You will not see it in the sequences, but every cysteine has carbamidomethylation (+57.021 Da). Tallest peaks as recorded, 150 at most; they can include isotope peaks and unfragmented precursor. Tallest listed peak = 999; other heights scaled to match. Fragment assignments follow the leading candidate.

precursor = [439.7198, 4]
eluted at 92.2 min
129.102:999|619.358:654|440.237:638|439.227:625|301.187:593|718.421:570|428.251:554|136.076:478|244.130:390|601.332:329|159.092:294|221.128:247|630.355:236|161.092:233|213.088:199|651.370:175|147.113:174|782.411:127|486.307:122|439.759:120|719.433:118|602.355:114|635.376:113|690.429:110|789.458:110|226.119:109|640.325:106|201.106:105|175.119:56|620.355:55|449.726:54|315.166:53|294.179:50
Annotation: 147.11 = y1 +K, 301.19 = y3 +PG, 486.31 = y5 +GK, 601.33 = y6 +D, 244.13 = b2 +KD, 315.17 = b3 +A, 428.25 = b4 +L, 640.33 = b6 +PD, 129.10 = y1-H2O, 449.73 = y8-H2O++, 226.12 = b2-H2O, 159.09 = W immonium
Suggested sequence: KDALPDAEEWDGKPGK 0.99
Mods: none | Formula: C77H118N20O27 | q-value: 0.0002 | Protein's organism: Pseudomonas putida | Observed mass: 1754.850 Da | Order not fixed by the main ion series: K1-D2, P5-D6, A7-W10, G12-K13, P14-G15

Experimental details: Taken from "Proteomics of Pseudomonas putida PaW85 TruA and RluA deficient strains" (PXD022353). Sample: Pseudomonas putida KT2440. Recorded for this sample: strain: PaW85 (KT2440 isogenic); material: whole cells; genotype: wild type; medium: M9 glucose + casamino acids; time: mid-log phase. For digestion, trypsin was used. Run on LTQ Orbitrap XL.